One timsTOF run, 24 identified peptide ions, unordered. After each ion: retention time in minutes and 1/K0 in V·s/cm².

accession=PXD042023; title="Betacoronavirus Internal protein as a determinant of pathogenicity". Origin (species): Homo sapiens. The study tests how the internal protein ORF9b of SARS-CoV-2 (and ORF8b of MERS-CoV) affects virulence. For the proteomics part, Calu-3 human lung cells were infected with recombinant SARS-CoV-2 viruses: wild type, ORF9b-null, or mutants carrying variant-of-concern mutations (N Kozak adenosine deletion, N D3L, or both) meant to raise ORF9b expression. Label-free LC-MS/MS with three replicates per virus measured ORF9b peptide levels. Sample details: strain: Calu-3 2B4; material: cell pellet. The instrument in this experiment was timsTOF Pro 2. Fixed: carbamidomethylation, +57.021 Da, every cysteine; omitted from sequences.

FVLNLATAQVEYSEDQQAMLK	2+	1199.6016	47.8	1.302
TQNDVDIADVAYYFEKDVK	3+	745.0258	48.0	1.016
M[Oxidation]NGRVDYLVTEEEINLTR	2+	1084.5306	38.8	1.234
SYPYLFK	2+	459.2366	48.1	0.816
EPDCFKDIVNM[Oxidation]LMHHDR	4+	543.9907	42.7	0.804
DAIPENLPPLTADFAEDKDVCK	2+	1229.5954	44.0	1.288
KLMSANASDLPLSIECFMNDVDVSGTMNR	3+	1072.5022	52.7	1.087
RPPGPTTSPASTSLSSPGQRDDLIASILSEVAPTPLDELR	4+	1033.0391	53.6	0.983
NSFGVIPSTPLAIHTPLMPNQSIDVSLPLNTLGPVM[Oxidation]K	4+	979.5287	54.0	1.112
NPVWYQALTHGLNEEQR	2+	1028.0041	41.2	1.219
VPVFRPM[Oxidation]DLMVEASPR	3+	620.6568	40.7	0.890
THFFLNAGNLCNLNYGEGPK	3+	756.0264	41.1	0.912
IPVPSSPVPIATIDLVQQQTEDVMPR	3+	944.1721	53.1	1.058
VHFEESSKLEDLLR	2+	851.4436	36.8	1.148
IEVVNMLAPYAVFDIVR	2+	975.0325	56.5	1.165
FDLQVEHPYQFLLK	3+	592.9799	45.3	0.909
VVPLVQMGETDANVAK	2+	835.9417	38.1	1.107
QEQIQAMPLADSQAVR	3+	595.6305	34.2	0.907
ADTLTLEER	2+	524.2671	22.9	0.851
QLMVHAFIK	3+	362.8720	30.1	0.736
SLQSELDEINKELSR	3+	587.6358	43.5	0.877
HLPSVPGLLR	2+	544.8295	34.4	0.903
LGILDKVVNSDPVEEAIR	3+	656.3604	45.6	0.860
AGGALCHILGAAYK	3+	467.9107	33.1	0.757